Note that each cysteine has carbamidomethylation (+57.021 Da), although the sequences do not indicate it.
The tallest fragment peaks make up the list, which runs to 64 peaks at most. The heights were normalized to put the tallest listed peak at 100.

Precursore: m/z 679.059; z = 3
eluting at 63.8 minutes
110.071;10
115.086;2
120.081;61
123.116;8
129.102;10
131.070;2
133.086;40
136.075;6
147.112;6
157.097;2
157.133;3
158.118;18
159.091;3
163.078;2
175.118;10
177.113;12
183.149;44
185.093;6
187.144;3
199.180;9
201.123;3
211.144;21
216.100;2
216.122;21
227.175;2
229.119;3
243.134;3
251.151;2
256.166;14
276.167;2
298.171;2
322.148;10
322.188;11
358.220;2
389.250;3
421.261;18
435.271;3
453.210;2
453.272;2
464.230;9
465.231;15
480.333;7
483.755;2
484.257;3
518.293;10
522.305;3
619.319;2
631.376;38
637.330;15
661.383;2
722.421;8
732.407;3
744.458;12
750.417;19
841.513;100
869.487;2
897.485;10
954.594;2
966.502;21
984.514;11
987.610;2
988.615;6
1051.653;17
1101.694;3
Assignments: y1 175.12; y2 276.17; y3 389.25; y4 518.29; y5 631.38; y6 744.46; y7 841.51; y7^2+ 421.26; y8 954.59; y9 1051.65; b3 322.19; b4 435.27; b5 522.31; b6 637.33; b7 750.42; b8 897.49; b9 984.51; b6-H2O 619.32; b7-H2O 732.41; b9-H2O 966.50; b9-H2O^2+ 483.76; a2 157.13; a7 722.42; a8 869.49; internal SP-CO 157.10; internal PL-CO 183.15; internal SP 185.09; internal IL-CO 199.18; internal LS 201.12; internal PL 211.14; internal IL 227.18; internal DL 229.12; internal LE 243.13; internal LH 251.15; internal HLSD 453.21; internal PILE 453.27; immonium H 110.07; immonium F 120.08
Shortlist: {"ALHLSDLFSPLPILELTR": 0.99}
Modifications: none; Monoisotopic mass: 2034.1514 Da; Explained intensity: 70%; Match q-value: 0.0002; Source protein: Leucine-rich repeat-containing protein 41 (LRRC41, Q15345); Taxon: Homo sapiens; Precursor neutral mass: 2034.155 Da; Order not shown by the fragments: A1-H3

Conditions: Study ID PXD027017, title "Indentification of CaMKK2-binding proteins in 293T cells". Taxonomy: Homo sapiens. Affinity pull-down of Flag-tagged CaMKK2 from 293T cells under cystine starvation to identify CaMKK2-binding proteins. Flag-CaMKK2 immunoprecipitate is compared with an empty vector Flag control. Conditions of this sample: strain: HEK293T; material: cells; genotype: Flag empty vector; treatment: pull-down control (Flag empty vector); extract: anti-Flag immunoprecipitate. Digestion was done with trypsin. Acquisition details: instrument Q Exactive, fragmentation HCD.